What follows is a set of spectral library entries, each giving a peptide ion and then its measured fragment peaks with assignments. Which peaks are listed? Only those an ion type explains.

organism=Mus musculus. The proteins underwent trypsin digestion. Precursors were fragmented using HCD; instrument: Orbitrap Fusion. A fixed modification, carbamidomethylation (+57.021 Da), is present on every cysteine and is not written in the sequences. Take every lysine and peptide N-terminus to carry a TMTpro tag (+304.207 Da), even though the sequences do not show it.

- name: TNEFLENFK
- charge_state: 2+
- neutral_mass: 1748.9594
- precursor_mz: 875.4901
x: 120.081 y: 162 label: imm. F
x: 305.215 y: 466 label: intact tag
x: 378.267 y: 126 label: a1
x: 406.263 y: 275 label: b1
x: 451.322 y: 1000 label: y1
x: 520.309 y: 183 label: b2
x: 598.391 y: 289 label: y2
x: 649.349 y: 319 label: b3
x: 712.436 y: 223 label: y3
x: 768.423 y: 202 label: a4
x: 796.420 y: 414 label: b4
x: 841.474 y: 201 label: y4
x: 866.974 y: 226 label: precursor-NH3²⁺
x: 909.507 y: 326 label: b5
x: 954.565 y: 150 label: y5
x: 1038.544 y: 380 label: b6
x: 1101.628 y: 133 label: y6
x: 1152.588 y: 282 label: b7
Confidence: confident